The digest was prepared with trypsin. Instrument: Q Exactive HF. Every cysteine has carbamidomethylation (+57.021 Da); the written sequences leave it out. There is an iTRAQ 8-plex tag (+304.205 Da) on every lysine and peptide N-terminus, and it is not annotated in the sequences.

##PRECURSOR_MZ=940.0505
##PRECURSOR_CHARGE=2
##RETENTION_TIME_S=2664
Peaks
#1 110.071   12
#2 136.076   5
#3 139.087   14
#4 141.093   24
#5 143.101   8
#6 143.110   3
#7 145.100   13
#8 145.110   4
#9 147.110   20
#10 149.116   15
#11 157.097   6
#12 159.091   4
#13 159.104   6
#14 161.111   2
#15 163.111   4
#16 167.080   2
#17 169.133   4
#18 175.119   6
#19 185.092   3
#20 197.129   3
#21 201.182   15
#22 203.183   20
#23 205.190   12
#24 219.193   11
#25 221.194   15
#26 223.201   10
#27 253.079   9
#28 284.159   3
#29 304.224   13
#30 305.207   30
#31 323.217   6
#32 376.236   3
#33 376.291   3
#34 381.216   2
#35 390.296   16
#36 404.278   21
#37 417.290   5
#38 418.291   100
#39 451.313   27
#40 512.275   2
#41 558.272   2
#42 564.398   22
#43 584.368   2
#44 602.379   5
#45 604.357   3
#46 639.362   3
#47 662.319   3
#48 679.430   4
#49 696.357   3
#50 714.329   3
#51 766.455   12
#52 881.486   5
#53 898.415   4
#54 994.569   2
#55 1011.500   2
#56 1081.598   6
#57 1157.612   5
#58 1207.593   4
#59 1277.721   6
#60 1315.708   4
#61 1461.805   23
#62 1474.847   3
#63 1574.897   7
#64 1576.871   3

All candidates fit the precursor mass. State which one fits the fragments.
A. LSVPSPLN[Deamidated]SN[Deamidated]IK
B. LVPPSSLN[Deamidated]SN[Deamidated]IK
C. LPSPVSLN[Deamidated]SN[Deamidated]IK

LPSPVSLN[Deamidated]SN[Deamidated]IK, choice C. Matched ions (b and y): 9 for A, 10 for B and 13 for C.

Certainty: 0.99
Peak identities: [(418.291, "b1"), (451.313, "y1"), (1461.805, "y11"), (564.398, "y2"), (390.296, "a1"), (766.455, "y4"), (1277.721, "y9"), (1081.598, "y7"), (602.379, "b3"), (881.486, "y5"), (679.430, "y3"), (1315.708, "b10"), (639.362, "y9²⁺"), (284.159, "internal-SPV"), (994.569, "y6"), (584.368, "b3-H2O")]